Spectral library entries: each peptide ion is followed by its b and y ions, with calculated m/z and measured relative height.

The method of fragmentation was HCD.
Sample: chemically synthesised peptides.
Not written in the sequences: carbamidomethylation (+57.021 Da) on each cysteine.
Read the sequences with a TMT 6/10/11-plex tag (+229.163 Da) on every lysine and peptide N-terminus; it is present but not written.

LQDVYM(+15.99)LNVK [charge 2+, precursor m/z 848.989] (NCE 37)
343.254 35 b1
376.276 42 y1
471.313 19 b2
475.344 19 y2
586.340 100 b3
589.387 22 y3
685.408 38 b4
702.471 16 y4
848.472 37 b5
995.507 4 b6
1012.570 2 y6
1108.591 1 b7
1111.638 1 y7
1222.634 3 b8
1321.702 1 b9

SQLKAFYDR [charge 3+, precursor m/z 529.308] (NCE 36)
175.119 100 y1
290.146 4 y2
317.202 8 b1
445.261 13 b2
453.209 4 y3
458.305 25 b4^2
493.824 34 b5^2
514.790 5 y6^2
558.345 7 b3
567.358 32 b6^2
571.332 6 y7^2
600.278 6 y4
635.361 10 y8^2
648.889 10 b7^2
671.315 9 y5
706.403 85 b8^2
1028.573 1 y6
1141.657 2 y7

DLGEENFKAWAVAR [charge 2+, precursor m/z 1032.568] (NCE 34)
175.119 41 y1
246.156 12 y2
345.197 62 b1
416.262 15 y4
458.281 22 b2
515.303 10 b3
515.822 2 y7^2
589.356 3 y8^2
602.341 11 y5
644.345 20 b4
646.377 11 y9^2
673.378 13 y6
696.382 7 b8^2
710.899 13 y10^2
731.901 8 b9^2
773.388 16 b5
803.931 7 y12^2
824.940 15 b10^2
860.459 100 b11^2
887.431 7 b6
909.993 21 b12^2
945.512 13 b13^2
1030.636 6 y7
1034.499 5 b7
1177.704 5 y8
1291.747 6 y9
1391.757 4 b8
1420.790 4 y10
1462.794 3 b9
1606.854 5 y12
1719.911 4 b11
1890.016 2 b13